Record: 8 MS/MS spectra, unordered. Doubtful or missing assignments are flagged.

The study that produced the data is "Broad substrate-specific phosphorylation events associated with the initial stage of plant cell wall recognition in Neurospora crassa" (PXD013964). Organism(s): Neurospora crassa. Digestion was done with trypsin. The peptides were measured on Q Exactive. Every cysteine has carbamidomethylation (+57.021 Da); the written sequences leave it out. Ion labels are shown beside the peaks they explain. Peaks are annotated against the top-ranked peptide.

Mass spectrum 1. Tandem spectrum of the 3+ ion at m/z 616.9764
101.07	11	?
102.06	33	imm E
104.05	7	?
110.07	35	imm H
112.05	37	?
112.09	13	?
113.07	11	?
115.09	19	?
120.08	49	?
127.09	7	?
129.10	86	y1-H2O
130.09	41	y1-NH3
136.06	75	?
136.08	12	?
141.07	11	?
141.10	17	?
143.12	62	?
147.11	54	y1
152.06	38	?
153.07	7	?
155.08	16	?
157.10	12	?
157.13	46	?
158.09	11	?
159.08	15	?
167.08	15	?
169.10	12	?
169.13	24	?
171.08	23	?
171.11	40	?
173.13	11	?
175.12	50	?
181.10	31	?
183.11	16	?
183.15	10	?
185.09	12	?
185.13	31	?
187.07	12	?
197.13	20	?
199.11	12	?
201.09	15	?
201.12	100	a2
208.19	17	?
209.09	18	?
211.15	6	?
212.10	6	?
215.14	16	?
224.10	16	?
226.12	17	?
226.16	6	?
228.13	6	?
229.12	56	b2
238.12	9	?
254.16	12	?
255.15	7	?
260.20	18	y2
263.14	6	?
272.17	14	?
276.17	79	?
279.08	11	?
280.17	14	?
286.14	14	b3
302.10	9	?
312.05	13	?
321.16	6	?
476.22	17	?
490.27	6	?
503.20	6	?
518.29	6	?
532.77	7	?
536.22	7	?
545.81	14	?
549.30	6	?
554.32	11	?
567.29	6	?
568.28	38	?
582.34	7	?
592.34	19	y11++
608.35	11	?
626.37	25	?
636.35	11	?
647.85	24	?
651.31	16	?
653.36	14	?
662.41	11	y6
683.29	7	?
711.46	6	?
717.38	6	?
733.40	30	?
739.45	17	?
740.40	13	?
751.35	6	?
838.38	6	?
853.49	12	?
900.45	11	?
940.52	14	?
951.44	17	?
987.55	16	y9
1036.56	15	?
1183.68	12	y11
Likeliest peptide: VEGT[Phospho]PTPVTSHTTSIIK via the M+1 peak (40%); or VEGTPT[Phospho]PVTSHTTSIIK via the M+1 peak (35%)

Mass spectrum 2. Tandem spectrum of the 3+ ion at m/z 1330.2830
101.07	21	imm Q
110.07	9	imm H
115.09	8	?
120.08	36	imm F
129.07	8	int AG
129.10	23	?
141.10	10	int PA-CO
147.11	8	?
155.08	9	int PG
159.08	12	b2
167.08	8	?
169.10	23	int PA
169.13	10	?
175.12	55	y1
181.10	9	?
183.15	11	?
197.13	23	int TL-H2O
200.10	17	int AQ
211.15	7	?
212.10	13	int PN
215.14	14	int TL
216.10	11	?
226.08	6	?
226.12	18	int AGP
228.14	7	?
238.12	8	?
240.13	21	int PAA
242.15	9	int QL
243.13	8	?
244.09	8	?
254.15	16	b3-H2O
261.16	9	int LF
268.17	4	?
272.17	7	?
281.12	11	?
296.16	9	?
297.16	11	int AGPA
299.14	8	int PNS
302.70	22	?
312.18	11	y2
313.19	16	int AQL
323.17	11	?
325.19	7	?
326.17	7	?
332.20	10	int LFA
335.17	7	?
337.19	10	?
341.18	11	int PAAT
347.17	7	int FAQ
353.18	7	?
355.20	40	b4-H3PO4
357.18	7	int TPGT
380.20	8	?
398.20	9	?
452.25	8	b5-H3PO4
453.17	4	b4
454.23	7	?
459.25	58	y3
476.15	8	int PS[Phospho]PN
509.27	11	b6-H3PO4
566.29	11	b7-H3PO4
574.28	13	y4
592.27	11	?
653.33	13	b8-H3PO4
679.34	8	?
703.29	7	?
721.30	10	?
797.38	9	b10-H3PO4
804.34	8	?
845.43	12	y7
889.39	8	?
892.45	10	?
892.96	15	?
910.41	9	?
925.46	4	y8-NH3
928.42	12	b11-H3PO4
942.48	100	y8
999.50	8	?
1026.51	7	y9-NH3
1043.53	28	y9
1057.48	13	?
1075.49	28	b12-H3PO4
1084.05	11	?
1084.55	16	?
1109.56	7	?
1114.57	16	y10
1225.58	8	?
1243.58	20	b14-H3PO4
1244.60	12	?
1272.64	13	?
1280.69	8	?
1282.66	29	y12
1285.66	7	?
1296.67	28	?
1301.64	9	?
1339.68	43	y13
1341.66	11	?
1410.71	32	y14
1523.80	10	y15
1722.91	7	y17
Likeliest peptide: TGLT[Phospho]PGGSGSMFPAPS[Phospho]PNSTLFAQLAGPAATPGTIDFHR via the M+2 peak (40%); or T[Phospho]GLTPGGSGSMFPAPS[Phospho]PNSTLFAQLAGPAATPGTIDFHR via the M+2 peak (30%); or TGLT[Phospho]PGGSGSMFPAPSPNS[Phospho]TLFAQLAGPAATPGTIDFHR via the M+2 peak (10%); or TGLT[Phospho]PGGSGSMFPAPSPNST[Phospho]LFAQLAGPAATPGTIDFHR via the M+2 peak (5%)

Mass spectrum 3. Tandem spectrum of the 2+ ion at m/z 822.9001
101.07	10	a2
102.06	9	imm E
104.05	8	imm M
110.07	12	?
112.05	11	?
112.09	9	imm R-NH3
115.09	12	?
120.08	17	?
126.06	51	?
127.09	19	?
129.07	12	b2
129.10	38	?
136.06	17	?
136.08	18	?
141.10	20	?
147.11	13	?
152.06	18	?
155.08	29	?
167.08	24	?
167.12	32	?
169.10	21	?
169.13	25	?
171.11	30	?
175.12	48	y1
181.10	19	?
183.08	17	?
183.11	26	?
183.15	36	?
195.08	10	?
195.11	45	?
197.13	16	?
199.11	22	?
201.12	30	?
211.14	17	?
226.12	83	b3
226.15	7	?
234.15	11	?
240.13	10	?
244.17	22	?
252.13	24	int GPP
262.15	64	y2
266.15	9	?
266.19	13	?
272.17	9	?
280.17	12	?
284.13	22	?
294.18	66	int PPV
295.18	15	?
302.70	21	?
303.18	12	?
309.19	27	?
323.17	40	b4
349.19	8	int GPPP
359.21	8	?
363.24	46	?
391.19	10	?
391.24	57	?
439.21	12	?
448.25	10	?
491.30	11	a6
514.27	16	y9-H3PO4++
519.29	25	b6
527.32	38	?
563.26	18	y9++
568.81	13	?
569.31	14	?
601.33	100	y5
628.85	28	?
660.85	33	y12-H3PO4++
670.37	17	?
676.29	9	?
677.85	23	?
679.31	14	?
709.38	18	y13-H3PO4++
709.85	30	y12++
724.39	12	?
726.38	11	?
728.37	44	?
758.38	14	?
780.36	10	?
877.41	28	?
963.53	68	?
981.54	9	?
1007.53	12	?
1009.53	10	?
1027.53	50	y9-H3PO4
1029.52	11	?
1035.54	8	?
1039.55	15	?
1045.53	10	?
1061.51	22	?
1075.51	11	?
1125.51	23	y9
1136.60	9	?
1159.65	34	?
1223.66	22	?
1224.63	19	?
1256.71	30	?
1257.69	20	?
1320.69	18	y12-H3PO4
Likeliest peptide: AGPPPVPLM[Oxidation]S[Phospho]PLESR via the M+1 peak (99%)
Theoretical neutral mass: 1642.7790 Da

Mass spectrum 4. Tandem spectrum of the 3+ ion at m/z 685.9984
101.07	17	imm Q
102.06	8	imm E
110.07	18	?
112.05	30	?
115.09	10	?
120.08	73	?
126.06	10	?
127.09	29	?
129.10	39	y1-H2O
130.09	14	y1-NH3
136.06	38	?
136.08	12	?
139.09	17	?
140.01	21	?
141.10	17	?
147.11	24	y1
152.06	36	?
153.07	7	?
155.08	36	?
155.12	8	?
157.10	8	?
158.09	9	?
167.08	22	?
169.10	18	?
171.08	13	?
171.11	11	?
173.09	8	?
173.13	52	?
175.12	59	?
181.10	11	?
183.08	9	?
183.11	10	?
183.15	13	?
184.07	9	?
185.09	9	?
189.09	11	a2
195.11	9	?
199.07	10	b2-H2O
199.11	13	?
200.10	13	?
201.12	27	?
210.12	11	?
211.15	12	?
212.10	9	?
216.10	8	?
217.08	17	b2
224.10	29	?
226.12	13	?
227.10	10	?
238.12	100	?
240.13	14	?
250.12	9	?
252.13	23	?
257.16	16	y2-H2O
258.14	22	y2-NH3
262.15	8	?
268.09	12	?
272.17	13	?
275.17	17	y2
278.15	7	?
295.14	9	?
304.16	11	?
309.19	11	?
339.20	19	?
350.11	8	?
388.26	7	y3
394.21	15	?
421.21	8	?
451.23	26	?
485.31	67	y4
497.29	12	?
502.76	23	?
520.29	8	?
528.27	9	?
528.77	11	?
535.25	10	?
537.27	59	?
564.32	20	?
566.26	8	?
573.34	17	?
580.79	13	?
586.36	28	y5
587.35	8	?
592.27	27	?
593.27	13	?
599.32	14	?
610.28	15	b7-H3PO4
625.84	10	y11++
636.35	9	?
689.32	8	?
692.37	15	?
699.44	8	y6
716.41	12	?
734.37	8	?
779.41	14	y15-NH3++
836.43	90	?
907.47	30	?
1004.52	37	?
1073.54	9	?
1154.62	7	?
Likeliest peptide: DTS[Phospho]PGLGPPPENNLTPLQK via the M+1 peak (85%)
Theoretical neutral mass: 2053.9722 Da

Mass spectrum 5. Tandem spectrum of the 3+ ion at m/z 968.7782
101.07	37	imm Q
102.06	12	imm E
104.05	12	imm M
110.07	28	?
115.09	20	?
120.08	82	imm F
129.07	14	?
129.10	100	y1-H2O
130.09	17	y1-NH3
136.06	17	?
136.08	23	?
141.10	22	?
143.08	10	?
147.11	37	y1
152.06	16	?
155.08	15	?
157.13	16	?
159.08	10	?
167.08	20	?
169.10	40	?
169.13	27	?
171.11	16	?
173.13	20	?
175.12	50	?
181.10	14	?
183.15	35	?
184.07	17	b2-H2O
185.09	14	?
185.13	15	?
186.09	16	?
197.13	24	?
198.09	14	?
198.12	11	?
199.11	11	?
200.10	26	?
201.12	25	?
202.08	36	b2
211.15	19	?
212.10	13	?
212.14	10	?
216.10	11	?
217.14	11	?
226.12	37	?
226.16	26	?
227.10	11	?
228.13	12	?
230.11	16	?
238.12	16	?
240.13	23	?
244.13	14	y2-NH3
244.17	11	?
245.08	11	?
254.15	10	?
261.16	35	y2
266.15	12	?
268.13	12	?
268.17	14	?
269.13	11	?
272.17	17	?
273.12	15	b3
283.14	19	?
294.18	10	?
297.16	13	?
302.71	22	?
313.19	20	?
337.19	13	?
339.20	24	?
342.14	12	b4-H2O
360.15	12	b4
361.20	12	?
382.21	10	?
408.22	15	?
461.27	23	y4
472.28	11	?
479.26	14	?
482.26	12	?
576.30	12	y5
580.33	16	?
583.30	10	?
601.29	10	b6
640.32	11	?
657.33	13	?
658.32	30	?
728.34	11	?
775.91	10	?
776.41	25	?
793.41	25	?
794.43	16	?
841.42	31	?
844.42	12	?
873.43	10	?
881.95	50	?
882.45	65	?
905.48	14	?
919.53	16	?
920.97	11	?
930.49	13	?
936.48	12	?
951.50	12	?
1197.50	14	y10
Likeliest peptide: NSASLQS[Phospho]PTLAQLALMDDDEFDSINK via the M+1 peak (75%); or NSASLQSPT[Phospho]LAQLALMDDDEFDSINK via the M+1 peak (5%)

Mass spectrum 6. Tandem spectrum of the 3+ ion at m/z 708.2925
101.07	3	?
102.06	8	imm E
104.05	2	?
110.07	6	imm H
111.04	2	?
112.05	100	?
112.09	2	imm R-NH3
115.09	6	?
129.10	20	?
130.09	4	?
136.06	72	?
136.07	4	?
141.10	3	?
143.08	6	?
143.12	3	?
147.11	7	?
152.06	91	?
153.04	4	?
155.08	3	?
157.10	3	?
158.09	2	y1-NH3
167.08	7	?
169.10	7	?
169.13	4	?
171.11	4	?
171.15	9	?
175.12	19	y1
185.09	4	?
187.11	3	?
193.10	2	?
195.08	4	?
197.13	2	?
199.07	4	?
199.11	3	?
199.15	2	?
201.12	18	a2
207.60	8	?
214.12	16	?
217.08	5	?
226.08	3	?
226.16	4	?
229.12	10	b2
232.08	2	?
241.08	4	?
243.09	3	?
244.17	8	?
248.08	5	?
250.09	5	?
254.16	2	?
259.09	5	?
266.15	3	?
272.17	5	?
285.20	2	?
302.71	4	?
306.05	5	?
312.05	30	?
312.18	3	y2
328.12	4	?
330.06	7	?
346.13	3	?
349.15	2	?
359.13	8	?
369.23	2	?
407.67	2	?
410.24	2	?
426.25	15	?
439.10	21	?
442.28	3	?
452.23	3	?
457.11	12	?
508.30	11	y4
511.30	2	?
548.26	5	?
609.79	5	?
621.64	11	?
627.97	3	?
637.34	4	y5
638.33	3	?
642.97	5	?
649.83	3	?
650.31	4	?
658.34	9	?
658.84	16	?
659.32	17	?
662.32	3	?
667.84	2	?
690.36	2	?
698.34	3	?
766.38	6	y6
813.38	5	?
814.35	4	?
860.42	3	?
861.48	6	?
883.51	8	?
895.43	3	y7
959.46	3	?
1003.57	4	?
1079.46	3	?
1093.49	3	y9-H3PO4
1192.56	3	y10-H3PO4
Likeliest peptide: VEEESEEVS[Phospho]EEEEPVHR via the M+1 peak (70%)

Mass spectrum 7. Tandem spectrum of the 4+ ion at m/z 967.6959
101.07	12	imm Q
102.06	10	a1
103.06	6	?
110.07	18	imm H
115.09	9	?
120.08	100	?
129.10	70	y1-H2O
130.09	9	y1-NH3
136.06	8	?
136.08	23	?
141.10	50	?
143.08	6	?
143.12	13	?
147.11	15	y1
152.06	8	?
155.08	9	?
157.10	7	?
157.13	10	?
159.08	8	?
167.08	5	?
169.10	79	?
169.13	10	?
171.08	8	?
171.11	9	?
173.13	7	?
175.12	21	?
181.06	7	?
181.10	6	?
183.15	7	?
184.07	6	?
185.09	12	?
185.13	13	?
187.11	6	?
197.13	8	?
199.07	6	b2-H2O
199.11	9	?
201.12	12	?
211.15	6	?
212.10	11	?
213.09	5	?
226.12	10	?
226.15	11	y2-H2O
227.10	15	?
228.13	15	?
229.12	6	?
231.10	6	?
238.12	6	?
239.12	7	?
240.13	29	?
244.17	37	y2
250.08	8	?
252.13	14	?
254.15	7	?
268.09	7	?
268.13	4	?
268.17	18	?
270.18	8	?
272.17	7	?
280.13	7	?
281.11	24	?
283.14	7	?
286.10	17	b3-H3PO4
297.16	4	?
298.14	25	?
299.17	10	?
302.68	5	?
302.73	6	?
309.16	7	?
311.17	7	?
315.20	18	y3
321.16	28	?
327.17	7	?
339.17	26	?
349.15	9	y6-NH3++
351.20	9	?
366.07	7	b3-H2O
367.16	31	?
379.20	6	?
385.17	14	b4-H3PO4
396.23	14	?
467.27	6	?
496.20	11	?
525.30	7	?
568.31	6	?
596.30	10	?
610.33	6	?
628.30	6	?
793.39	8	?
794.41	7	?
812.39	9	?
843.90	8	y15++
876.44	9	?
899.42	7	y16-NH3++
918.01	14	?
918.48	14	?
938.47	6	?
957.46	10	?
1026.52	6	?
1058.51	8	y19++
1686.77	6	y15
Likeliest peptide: ESS[Phospho]VEPAVQATEDLTISDVKPSTEVTDKDM[Oxidation]HDAPK via the M+2 peak (30%); or ES[Phospho]SVEPAVQATEDLTISDVKPSTEVTDKDM[Oxidation]HDAPK via the M+2 peak (25%)

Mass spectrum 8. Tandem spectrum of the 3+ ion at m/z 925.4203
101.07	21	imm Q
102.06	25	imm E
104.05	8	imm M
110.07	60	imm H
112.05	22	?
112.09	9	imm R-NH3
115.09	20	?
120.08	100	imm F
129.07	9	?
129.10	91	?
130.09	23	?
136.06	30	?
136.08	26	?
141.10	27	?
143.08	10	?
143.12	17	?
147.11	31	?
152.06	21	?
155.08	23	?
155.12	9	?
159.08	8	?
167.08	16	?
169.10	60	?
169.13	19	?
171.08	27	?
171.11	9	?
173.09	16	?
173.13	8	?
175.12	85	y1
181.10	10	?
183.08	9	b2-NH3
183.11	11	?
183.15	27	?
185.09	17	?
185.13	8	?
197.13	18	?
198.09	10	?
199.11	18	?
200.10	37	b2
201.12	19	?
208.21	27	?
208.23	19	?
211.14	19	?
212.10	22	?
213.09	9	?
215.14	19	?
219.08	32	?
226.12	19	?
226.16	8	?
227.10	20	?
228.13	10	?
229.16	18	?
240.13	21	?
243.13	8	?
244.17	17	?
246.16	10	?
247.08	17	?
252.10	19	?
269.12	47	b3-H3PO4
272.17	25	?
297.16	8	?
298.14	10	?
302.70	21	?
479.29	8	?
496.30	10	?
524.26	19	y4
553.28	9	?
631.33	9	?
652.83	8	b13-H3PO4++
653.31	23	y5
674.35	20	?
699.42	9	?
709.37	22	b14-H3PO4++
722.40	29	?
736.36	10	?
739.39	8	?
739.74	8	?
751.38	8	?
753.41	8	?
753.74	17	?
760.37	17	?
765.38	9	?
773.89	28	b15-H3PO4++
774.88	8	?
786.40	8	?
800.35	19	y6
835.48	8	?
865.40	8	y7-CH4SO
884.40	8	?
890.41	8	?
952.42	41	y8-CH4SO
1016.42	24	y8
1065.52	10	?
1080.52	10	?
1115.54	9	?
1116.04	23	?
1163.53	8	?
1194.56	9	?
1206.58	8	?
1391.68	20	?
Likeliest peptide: AQS[Phospho]LAGHRPSSTELEISEM[Oxidation]EAMFR via the M+1 peak (65%); or AQSLAGHRPS[Phospho]STELEISEM[Oxidation]EAMFR via the M+1 peak (10%); or AQSLAGHRPSS[Phospho]TELEISEM[Oxidation]EAMFR via the M+1 peak (5%); or AQSLAGHRPSST[Phospho]ELEISEM[Oxidation]EAMFR via the M+1 peak (5%)